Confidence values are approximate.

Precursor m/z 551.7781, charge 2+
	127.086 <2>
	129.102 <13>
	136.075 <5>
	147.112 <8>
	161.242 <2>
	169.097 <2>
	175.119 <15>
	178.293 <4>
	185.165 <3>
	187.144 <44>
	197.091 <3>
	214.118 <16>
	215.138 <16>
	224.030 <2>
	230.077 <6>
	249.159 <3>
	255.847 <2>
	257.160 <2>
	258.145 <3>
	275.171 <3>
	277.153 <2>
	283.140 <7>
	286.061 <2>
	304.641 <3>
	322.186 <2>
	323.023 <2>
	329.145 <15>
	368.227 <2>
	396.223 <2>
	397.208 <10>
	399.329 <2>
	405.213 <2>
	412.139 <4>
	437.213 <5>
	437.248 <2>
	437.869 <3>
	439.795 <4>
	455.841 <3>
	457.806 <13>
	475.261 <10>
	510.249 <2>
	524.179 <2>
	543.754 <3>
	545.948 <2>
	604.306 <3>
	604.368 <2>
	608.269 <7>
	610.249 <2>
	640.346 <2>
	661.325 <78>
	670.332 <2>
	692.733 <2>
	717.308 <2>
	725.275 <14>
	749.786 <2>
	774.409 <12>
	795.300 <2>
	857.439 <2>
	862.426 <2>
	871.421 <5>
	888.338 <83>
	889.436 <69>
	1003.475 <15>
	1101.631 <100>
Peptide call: VNS(+27.99)LGETAQR
Reliability: 90%
Calculated monoisotopic mass: 1101.5415 Da
Mass error: +0.2 ppm
Explained intensity: 36%
Backbone bonds with an ion: 7 of 9
From protein: Spectrin alpha chain, non-erythrocytic 1 (Sptan1, P16546)
Protein positions: 1289-1298
Taxon: Mus musculus
Ion assignments: y1+ = 175.119, b2-NH3+ = 197.091, b2+ = 214.118, b3+ = 329.145, y4+ = 475.261, y5+ = 604.306, y6+ = 661.325, y7+ = 774.409, y8-H2O+ = 871.421, y8+ = 889.436, y9+ = 1003.475

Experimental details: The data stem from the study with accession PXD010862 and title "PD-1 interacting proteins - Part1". Taxon: Mus musculus. Short-term expanded CD4+ T cells were lysed in n-dodecyl-β-maltoside buffer. Affinity purification was on Strep-Tactin beads with D-biotin elution, then tryptic digestion. Analysis was on an Orbitrap Fusion Lumos using DDA HCD for the spectral library and SWATH-MS for quantification. Sample details: material: CD4+ effector T cells; extract: Strep-Tactin affinity purification of PD-1 complexes. Digestion enzyme: trypsin. Data were collected on Orbitrap Fusion Lumos. Note that fragments of known charge are reported as if singly charged.